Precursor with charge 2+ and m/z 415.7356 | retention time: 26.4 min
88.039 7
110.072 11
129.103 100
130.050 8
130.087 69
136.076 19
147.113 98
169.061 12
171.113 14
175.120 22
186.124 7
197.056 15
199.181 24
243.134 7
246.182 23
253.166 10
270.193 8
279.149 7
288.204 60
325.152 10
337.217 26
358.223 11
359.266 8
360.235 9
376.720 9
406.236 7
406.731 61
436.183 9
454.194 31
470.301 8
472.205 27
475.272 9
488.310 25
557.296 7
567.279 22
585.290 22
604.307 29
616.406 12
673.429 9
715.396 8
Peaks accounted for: D immonium (88.04); y1-H2O (129.10); a1 (130.05); y1-NH3 (130.09); y1 (147.11); int. GK (186.12); b2-H2O (197.06); int. EI (243.13); y2 (246.18); b3-H2O (325.15); y6++ (337.22); y3 (359.27); precursor-H2O++ (406.73); b4-H2O (454.19); y4-H2O (470.30); b4 (472.21); y4 (488.31); a5 (557.30); b5-H2O (567.28); b5 (585.29); y5 (616.41); y6 (673.43)
Best hit: (+42.01)-DGKEIVK
Assignment confidence: 0.85
PTMs: acetylation on the N-terminus
Elemental formula: C36H63N9O13
Calculated mass: 829.4545 Da
Share of listed intensity explained: 69%
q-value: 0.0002

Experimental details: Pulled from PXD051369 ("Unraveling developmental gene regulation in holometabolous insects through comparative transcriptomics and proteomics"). The sample was prepared from Bombyx mori. Sample details: material: whole animal; time: pupa, day 3 post-pupation; stage: pupa. Protease for the digest: trypsin. The fragmentation method was HCD, and the measurements were made on Orbitrap Exploris 480.